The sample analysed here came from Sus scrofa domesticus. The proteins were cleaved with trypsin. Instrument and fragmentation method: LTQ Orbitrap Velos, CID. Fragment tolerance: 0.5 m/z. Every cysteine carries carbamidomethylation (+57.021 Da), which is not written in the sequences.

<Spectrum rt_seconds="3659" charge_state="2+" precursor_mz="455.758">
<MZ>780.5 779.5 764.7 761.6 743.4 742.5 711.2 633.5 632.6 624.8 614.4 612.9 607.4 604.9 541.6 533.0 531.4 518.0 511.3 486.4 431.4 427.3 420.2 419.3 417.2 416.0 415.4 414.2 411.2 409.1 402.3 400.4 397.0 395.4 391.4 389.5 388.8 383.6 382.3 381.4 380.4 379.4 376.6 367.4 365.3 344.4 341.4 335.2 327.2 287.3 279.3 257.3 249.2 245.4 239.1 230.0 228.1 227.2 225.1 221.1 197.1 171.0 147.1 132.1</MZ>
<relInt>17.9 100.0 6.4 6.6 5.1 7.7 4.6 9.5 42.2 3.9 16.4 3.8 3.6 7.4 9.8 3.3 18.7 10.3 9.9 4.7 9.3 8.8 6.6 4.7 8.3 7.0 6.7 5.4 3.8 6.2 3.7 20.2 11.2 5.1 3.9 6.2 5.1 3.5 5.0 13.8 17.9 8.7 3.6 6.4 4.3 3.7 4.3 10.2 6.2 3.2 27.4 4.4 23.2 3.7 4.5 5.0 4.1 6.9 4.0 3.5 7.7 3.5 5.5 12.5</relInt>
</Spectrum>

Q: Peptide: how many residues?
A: Its length is 8 residues.

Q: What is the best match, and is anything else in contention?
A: KGTIMTFL (0.99)

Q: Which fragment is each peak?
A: 132.1 is y1; 279.3 is y2; 380.4 is y3; 511.3 is y4; 287.3 is b3; 400.4 is b4; 531.4 is b5; 632.6 is b6; 779.5 is b7; 614.4 is b6-H2O; 761.6 is b7-H2O; 633.5 is b6+i; 780.5 is b7+i